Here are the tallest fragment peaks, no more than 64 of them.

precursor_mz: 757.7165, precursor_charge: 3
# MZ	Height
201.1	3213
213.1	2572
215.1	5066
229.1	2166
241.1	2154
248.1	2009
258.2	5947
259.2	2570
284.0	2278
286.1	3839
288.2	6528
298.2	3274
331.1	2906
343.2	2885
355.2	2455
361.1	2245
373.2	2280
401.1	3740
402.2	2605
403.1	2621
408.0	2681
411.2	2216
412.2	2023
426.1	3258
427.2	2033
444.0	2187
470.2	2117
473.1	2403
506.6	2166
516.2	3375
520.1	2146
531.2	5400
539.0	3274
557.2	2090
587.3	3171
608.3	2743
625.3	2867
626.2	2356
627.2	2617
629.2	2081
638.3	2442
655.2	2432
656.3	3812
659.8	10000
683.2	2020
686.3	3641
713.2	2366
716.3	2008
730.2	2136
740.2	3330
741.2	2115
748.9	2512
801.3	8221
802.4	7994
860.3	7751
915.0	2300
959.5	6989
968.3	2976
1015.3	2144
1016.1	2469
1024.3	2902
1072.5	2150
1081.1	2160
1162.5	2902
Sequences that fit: {"LASHSC(+57.02)GTIEAETIN(+0.98)GLIDLR": "secure, 99%"}
Modifications: carbamidomethylation on C6 and deamidation on N15
Error: +2.8 ppm
Protein: Uncharacterized protein YvlB (yvlB, O34628)
Location: 237-257
Neutral mass: 2270.128 Da
Labelled peaks:
  801.3 y7
  288.2 y2
  656.3 b6
  401.1 y7^2
  686.3 y6
  516.2 y4
  608.3 y11^2
  403.1 y3
  713.2 b7
  629.2 y5 or b12^2

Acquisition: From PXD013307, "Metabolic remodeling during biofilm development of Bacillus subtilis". The sample comes from Bacillus subtilis subsp. subtilis NCIB 3610 = ATCC 6051 = DSM 10. The sample: strain: NCIB 3610; material: pellicle biofilm cells; time: 32 h. The digesting enzyme was trypsin. Fragmentation mode: HCD. Fragment m/z values are accurate only to about 0.5.